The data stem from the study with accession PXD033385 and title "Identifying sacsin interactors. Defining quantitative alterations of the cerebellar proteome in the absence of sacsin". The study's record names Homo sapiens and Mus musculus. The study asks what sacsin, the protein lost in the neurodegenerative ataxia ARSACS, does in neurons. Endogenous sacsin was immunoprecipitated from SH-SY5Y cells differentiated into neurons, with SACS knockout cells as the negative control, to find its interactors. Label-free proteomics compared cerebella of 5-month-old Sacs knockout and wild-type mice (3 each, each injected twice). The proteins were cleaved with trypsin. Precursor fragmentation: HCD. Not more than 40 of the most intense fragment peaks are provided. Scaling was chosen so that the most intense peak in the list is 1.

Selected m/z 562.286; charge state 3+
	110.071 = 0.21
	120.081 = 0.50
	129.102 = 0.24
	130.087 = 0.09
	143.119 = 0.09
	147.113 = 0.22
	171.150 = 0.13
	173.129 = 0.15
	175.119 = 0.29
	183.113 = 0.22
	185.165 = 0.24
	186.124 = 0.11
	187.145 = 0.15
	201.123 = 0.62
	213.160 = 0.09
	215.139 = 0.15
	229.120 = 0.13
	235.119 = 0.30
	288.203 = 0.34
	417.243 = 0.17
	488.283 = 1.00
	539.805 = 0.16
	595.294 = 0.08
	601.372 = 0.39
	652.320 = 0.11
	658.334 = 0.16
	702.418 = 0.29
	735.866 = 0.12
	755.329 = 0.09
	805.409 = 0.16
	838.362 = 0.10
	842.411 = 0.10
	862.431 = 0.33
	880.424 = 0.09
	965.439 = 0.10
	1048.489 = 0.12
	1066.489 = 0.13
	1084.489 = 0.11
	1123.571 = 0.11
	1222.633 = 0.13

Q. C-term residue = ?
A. Arginine, written R.

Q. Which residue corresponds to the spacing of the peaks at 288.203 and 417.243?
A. Subtraction gives 129.040, which matches the residue mass of glutamate (E) (129.043).

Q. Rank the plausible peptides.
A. EVPHVGGFGCTLAELR
ID confidence: 99%

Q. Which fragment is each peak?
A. 175.119 y1, 288.203 y2, 417.243 y3, 488.283 y4, 601.372 y5, 702.418 y6, 805.409 y7, 862.431 y8, 1123.571 y11, 1222.633 y12, 229.120 b2, 880.424 b9, 1084.489 b11, 658.334 b7-18, 965.439 b10-18, 1066.489 b11-18, 201.123 a2, 187.145 internal-TL-28, 215.139 internal-TL, 235.119 internal-PH, 110.071 imm H, 120.081 imm F

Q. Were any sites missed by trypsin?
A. Zero missed sites.

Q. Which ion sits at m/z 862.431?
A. The m/z 862.431 peak is y8, meaning the last 8 residues (GCTLAELR), charge 1+.

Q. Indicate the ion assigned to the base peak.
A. m/z 488.283 = y4; the last 4 residues (AELR), charge 1+.